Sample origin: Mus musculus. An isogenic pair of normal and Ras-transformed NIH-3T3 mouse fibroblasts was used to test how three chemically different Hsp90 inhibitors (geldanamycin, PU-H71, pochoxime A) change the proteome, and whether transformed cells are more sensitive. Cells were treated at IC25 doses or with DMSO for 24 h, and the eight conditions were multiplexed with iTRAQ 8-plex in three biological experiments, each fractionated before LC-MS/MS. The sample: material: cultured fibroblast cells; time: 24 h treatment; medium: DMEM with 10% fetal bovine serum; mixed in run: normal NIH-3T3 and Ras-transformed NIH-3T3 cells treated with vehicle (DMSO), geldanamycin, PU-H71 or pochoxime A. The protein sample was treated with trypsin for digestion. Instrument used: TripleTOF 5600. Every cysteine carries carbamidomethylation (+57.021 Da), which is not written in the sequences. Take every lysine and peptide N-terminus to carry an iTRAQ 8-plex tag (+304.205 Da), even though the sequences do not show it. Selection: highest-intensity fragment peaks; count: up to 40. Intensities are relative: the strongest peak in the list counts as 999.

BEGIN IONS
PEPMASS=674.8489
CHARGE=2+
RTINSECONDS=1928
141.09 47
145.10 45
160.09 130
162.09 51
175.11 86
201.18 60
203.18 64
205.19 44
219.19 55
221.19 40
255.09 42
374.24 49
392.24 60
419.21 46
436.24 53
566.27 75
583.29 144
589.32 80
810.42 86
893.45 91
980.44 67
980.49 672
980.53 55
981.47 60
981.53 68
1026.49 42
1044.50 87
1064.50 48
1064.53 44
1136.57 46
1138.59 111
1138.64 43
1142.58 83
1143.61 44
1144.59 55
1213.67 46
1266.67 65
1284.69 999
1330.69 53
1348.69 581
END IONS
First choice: SM(ox)NIFGGFR
Confidence in the match: good, 90%
Could also be: none
Mods: oxidation on M2; Molecular formula: C53[13C]7H93N16[15N]O16S; Calculated mass: 1347.6912 Da; Cleavages seen: 4 of 8; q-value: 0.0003; Protein's organism: Mus musculus; Observed mass: 1347.683 Da; Order not fixed by the main ion series: N3-I4, G6-R9
Assigned peaks: {"y4": 436.24, "y5": 583.29, "y7": 810.42, "b1": 392.24, "y4-NH3": 419.21, "y5-NH3": 566.27, "b3-CH4SO": 589.32, "p": 1348.69}